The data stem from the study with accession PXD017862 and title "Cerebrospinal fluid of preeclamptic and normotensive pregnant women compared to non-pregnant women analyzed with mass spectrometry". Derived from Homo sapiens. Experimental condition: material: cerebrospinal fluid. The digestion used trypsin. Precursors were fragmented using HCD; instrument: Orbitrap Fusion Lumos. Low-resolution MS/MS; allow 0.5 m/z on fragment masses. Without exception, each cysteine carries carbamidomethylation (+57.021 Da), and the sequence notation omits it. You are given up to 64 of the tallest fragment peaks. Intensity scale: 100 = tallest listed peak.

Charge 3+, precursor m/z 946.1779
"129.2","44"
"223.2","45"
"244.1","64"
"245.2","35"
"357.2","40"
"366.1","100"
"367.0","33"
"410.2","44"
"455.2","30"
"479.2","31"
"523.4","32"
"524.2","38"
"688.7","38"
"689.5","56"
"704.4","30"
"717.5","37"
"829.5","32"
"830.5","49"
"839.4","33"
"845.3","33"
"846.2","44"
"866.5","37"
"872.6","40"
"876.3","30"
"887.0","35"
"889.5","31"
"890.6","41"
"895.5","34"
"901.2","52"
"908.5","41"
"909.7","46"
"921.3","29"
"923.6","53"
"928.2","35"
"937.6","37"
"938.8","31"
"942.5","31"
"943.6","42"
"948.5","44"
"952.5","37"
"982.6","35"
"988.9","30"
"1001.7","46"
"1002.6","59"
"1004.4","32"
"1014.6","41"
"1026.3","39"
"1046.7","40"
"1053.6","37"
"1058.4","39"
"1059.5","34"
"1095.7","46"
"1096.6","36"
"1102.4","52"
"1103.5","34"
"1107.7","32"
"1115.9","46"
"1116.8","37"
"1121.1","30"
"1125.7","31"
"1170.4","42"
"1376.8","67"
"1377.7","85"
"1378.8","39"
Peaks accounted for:
982.6: y(8)
1095.7: y(9)
1376.8: y(12)
909.7: y(16)^2
1001.7: y(18)^2
1058.4: y(19)^2
1115.9: y(20)^2
366.1: b(3)
479.2: b(4)
948.5: b(8)
928.2: b(17)^2
223.2: a(2)
845.3: y(7) or y(15)^2
367.0: b(3) isotope
1096.6: y(9) isotope
Top hit: SYDLQDLLAQAELPAILHTELNLQK (confidence 0.99)
Chemical formula: C127H206N32O41
Calculated monoisotopic mass: 2835.5018 Da
Precursor error: +3.5 ppm
Explained intensity: 26%
Backbone bonds with an ion: 10 of 24
Protein: Angiotensinogen (AGT, P01019)
Termini: one end was not made by the enzyme